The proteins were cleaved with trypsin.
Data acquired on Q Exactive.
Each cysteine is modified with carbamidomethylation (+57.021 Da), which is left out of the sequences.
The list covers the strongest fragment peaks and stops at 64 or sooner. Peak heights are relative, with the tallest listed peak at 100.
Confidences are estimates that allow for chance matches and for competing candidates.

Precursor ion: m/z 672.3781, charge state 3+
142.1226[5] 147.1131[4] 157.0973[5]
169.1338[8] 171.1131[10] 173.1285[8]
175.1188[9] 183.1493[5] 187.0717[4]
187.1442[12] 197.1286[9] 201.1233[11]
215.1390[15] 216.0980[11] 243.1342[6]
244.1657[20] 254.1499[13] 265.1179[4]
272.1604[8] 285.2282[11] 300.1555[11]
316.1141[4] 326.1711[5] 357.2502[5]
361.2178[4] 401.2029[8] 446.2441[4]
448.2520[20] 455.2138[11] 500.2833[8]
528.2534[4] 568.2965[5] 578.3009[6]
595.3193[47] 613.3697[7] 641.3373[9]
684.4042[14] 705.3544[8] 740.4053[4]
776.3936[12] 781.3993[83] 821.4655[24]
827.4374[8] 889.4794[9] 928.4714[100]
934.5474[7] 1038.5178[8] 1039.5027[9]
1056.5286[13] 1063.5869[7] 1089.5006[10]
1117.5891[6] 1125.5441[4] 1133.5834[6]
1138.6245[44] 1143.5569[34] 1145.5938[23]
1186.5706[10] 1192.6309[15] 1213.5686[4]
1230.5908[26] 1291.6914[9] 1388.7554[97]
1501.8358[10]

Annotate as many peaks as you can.
147.1131 = y1, 187.1442 = a2, 197.1286 = b2-18, 215.1390 = b2, 244.1657 = y2, 254.1499 = b3-18, 272.1604 = b3, 300.1555 = internal-GIE, 326.1711 = internal-PVE, 401.2029 = internal-TGIE, 455.2138 = internal-PVEE, 500.2833 = y6, 568.2965 = internal-PVEEI, 613.3697 = y7, 684.4042 = y8, 705.3544 = internal-PVEEIH, 821.4655 = y9, 934.5474 = y10, 1063.5869 = y11, 1192.6309 = y12, 1291.6914 = y13, 1388.7554 = y14, 1501.8358 = y15

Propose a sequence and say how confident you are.
* ITGIEIPVEEIHAIGAGAPK (99%)
Probably mixed in: LSSQFWFSSVR/2 at m/z 672.34, with 175.1188 = y1, 201.1233 = b2, 361.2178 = y3, 448.2520 = y4, 595.3193 = y5, 781.3993 = y6, 928.4714 = y7, 1056.5286 = y8, 1143.5569 = y9, 1230.5908 = y10